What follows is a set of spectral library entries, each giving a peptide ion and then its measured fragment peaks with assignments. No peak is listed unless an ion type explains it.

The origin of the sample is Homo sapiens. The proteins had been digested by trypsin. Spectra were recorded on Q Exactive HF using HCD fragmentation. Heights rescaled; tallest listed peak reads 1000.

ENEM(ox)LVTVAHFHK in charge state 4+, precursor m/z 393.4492
102.056 ... 288 <a1+>; 110.072 ... 373 <immonium H>; 120.081 ... 539 <immonium F>; 129.103 ... 1000 <y1-H2O+>; 130.087 ... 520 <y1-NH3+>; 147.113 ... 978 <y1+>; 226.083 ... 144 <b2-H2O+>; 266.162 ... 241 <y2-H2O+>; 284.171 ... 248 <y2+>; 320.172 ... 204 <y5++>
355.125 ... 343 <b3-H2O+>; 373.139 ... 181 <b3+>; 411.228 ... 185 <y7-H2O++>; 420.232 ... 408 <y7++>; 431.240 ... 173 <y3+>; 502.162 ... 434 <b4-H2O+>; 520.172 ... 153 <b4+>; 568.297 ... 149 <y4+>; 639.339 ... 477 <y5+>
P(correct): 99%

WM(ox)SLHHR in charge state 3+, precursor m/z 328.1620
110.072 ... 837 <immonium H>; 112.088 ... 151 <immonium R-NH3>; 158.093 ... 144 <y1-NH3+>; 159.092 ... 432 <immonium W>; 175.120 ... 1000 <y1+>; 225.124 ... 257 <y3++>; 312.179 ... 495 <y2+>; 316.176 ... 126 <y5-H2O++>; 449.239 ... 300 <y3+>; 562.328 ... 121 <y4+>
P(correct): 98%

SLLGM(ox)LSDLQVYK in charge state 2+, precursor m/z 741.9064
101.072 ... 158 <immonium Q>; 129.103 ... 310 <y1-H2O+>; 130.087 ... 275 <y1-NH3+>; 136.076 ... 511 <immonium Y>; 147.114 ... 498 <y1+>; 173.129 ... 885 <a2+>; 201.124 ... 1000 <b2+>; 284.197 ... 155 <int. LLG>; 310.178 ... 460 <y2+>; 314.209 ... 120 <b3+>
318.149 ... 187 <int. LGM(ox)>; 357.180 ... 232 <int. DLQ>; 409.247 ... 176 <y3+>; 537.303 ... 150 <y4+>; 650.386 ... 164 <y5+>; 765.412 ... 166 <y6+>; 852.451 ... 556 <y7+>; 965.537 ... 431 <y8+>; 1105.587 ... 362 <y10-CH4SO+>; 1112.568 ... 278 <y9+>
1169.592 ... 457 <y10+>
P(correct): 90%